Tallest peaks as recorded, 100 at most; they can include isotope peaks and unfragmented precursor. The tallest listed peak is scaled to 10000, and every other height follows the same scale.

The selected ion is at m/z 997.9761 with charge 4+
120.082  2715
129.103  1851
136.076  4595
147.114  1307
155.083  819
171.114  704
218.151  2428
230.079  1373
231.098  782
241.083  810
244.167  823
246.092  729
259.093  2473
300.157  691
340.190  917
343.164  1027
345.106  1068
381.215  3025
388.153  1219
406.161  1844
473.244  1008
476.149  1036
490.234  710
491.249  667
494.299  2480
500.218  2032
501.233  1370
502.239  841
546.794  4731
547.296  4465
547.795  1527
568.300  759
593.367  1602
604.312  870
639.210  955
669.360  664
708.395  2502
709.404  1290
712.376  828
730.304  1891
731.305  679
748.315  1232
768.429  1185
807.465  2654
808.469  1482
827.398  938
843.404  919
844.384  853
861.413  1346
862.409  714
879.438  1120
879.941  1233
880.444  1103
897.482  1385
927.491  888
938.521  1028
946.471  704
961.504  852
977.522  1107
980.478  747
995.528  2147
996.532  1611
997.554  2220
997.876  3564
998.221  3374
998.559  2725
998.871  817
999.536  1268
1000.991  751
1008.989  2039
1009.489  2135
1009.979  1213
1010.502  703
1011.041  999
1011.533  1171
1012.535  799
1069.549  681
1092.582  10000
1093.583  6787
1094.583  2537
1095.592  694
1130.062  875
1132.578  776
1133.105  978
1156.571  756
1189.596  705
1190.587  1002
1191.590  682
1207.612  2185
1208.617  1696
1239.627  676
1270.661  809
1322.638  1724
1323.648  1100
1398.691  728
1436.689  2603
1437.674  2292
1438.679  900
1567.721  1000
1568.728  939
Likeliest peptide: EEFINDISGGKPLEVEMAGIEYMNDDPGMVDVLYAK, near certain, 99%
Mods: none | Elemental formula: C175H270N40O60S3 | Theoretical neutral mass: 3987.8468 Da | Mass error: +7.1 ppm | Matched intensity: 72% | Bond coverage: 20 of 35 | From protein: Activating signal cointegrator 1 complex subunit 1 (ASCC1, Q8N9N2) | Residues: 233-268 | Order not fixed by the main ion series: I4-D6, I7-E16, M17-A18, I20-E21, G28-M29
Annotated peaks:
120.082 → immonium F
129.103 → y1-18
136.076 → immonium Y
147.114 → y1
155.083 → internal-PG
171.114 → internal-GI
218.151 → y2
230.079 → internal-ND
231.098 → a2
241.083 → b2-18
246.092 → internal-MN
259.093 → b2
300.157 → internal-GIE
340.190 → internal-PLE
343.164 → internal-IND
345.106 → internal-NDD
381.215 → y3
388.153 → b3-18
406.161 → b3
476.149 → internal-MNDD
490.234 → internal-FIND
491.249 → internal-DVLY
494.299 → y4
500.218 → internal-PGMVD
501.233 → b4-18
502.239 → b4-18 isotope
546.794 → y10^2+
547.296 → y10^2+ isotope
547.795 → y10^2+ 2nd isotope
568.300 → internal-PLEVE
593.367 → y5
604.312 → y11^2+
708.395 → y6
709.404 → y6 isotope
730.304 → b6-18
731.305 → b6-18 isotope
748.315 → b6
807.465 → y7
808.469 → y7 isotope
844.384 → b7-17
879.438 → b16^2+
879.941 → b16^2+ isotope
880.444 → b16^2+ 2nd isotope
977.522 → y9-18
980.478 → b18^2+
995.528 → y9
996.532 → y9 isotope
1008.989 → b19^2+
1009.489 → b19^2+ isotope
1092.582 → y10
1093.583 → y10 isotope
1094.583 → y10 2nd isotope
1095.592 → y10 3rd isotope
1130.062 → b21^2+
1189.596 → y11-18
1207.612 → y11
1208.617 → y11 isotope
1322.638 → y12
1323.648 → y12 isotope
1436.689 → y13
1567.721 → y14
1568.728 → y14 isotope

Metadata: The sample under study is from Homo sapiens. Cleavage enzyme: trypsin. Fragmentation technique: HCD.